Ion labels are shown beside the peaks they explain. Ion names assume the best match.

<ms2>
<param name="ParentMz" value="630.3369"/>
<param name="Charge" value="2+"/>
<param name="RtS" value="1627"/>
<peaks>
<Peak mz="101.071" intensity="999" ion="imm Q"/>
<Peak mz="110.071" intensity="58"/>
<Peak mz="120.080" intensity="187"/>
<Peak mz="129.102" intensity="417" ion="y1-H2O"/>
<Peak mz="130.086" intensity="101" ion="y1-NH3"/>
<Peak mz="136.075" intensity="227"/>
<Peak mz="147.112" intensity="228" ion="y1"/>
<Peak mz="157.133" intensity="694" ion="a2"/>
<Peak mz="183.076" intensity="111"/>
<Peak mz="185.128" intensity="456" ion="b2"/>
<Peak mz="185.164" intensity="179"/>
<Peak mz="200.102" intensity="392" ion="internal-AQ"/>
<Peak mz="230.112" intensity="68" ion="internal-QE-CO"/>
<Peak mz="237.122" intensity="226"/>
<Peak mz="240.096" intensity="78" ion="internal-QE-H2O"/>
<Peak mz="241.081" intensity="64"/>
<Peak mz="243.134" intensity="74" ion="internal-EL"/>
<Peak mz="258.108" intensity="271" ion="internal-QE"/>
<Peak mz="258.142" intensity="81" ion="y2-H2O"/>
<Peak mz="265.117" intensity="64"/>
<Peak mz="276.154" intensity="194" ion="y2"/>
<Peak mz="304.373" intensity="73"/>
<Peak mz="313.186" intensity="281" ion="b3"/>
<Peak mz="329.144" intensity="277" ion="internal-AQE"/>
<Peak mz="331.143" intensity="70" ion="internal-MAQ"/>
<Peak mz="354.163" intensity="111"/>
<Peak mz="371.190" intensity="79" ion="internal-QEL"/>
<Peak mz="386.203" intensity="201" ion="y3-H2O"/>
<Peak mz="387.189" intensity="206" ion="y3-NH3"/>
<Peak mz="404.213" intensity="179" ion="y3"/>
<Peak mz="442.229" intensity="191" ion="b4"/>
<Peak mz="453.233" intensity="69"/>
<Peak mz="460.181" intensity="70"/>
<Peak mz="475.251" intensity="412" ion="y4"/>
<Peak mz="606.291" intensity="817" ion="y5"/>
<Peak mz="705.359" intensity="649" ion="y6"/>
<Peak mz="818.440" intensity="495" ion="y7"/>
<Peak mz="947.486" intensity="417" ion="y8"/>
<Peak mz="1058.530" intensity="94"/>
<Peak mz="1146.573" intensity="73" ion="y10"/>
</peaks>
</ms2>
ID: LAQELVMAQEK
Certainty: 0.99
Competing matches: none in contention
Mods: none; Mass error: +0.1 ppm; Matched intensity: 85%; Cleavages seen: 10 of 10; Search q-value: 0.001; Protein: Uncharacterized protein (PCOR1329_LOCUS4777, A0ABN9PPY8); Location: 83-93; Observed mass: 1258.659 Da

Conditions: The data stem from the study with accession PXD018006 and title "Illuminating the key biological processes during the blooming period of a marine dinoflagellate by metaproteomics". Organism(s): Prorocentrum donghaiense. Proteins were proteolysed with trypsin. Instrument used: Q Exactive HF. Fragmentation used: HCD.